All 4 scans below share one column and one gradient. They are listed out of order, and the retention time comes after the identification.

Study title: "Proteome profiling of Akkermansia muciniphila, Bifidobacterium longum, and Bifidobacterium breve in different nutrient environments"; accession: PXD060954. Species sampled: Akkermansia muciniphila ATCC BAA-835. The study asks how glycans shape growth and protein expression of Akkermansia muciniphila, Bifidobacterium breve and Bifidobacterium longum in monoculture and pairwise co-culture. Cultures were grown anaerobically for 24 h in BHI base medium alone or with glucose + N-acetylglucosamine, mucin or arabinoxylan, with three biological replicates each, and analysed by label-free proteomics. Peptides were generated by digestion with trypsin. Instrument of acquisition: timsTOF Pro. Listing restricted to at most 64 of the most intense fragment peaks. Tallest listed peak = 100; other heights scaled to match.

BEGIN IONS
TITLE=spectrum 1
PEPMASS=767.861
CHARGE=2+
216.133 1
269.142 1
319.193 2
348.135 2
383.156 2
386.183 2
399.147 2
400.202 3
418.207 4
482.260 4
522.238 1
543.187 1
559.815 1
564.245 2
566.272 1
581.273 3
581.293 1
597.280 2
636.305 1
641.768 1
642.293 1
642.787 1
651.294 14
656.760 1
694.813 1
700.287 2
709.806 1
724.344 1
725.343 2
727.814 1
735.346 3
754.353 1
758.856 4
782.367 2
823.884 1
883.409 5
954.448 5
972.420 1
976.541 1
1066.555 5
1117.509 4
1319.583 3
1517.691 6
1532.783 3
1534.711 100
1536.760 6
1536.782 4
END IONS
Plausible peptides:
1) SKW(+15.99)YATGQDYATK [0.90]
Peak assignments:
216.133: b2
319.193: y3
400.202: b3-H2O
418.207: b3
482.260: y4
564.245: b4-NH3
581.273: b4
597.280: y5
651.294: y11-H2O²⁺
694.813: b12²⁺
724.344: y12²⁺
725.343: y6
735.346: b6-H2O
758.856: parent-H2O²⁺
782.367: y7
883.409: y8
954.448: y9
1117.509: y10
1319.583: y11
1534.711: parent
Eluted at 9.6 min

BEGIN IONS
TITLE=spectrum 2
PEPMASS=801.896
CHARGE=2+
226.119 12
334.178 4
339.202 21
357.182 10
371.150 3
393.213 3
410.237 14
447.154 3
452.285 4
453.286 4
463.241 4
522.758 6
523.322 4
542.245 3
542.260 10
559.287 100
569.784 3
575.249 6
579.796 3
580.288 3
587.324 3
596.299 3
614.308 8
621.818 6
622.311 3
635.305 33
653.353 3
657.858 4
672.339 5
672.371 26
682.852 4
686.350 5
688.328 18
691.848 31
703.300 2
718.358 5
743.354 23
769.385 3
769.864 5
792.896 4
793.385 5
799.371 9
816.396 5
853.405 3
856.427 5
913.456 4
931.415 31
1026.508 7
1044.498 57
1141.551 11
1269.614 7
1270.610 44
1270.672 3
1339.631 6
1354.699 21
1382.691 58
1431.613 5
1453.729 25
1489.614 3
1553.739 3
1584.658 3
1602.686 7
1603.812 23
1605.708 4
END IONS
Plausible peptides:
1) DLQKEEGMLPQIAM [0.99]
Peak assignments:
226.119: internal-PQ
334.178: y3
339.202: internal-LPQ
410.237: internal-PQIA
447.154: internal-EEGM
452.285: internal-LPQI
522.758: b9²⁺
542.260: y5-NH3
559.287: y5
596.299: b5-H2O
614.308: b5
635.305: b11²⁺
672.371: y6
691.848: b12²⁺
718.358: b13-H2O²⁺
743.354: b6
793.385: parent-NH3²⁺
931.415: b8
1044.498: b9
1141.551: b10
1269.614: b11
1354.699: a12
1382.691: b12
1453.729: b13
Eluted at 21.5 min

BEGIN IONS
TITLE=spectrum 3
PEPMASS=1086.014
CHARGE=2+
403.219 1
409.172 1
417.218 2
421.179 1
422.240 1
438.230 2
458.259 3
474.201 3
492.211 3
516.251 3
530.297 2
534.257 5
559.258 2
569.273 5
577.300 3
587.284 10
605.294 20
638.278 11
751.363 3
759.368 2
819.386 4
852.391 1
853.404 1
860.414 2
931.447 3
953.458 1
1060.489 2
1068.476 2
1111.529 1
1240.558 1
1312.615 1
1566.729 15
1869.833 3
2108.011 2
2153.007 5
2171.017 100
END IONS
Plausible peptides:
1) LSTTMAPGTAEGTTTITQDM(+15.99)K [0.99]
Peak assignments:
403.219: b4
409.172: y3
516.251: b5-H2O
534.257: b5
577.300: a6
587.284: b6-H2O
605.294: b6
638.278: y5
751.363: y6
759.368: b8
819.386: y16²⁺
860.414: b9
931.447: b10
953.458: y8
1060.489: b11
1111.529: y10
1240.558: y11
1566.729: y15
1869.833: y18
2171.017: parent
Eluted at 13.5 min

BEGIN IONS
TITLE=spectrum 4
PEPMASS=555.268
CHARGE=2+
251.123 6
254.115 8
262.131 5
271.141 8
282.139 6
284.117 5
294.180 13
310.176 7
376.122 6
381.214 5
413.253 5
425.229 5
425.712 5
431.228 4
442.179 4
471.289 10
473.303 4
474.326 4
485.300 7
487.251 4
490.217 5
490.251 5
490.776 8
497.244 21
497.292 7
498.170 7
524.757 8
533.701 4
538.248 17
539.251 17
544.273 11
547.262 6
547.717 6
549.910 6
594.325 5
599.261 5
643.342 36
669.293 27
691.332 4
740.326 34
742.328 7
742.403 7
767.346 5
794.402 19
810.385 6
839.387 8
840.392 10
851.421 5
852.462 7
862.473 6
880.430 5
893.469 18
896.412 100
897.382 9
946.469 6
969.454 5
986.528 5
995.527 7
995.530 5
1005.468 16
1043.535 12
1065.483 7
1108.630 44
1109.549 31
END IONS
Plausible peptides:
1) NVGVAMN(+0.98)EFK [0.95]
Peak assignments:
254.115: b3-NH3
271.141: b3
294.180: y2
538.248: y4
669.293: y5
740.326: y6
839.387: y7
896.412: y8
Eluted at 14.3 min